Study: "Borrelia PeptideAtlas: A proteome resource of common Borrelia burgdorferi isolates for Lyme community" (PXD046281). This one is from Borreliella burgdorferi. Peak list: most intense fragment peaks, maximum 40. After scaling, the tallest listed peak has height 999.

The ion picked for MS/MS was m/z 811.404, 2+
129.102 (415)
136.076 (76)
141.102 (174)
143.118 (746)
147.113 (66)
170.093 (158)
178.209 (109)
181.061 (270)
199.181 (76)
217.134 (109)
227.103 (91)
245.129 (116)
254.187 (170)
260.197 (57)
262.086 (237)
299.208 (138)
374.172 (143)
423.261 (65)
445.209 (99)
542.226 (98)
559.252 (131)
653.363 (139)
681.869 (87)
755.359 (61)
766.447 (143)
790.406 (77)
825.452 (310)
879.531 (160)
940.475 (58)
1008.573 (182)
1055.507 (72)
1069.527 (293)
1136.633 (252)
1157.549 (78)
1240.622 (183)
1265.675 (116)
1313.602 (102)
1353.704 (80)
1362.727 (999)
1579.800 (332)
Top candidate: unidentified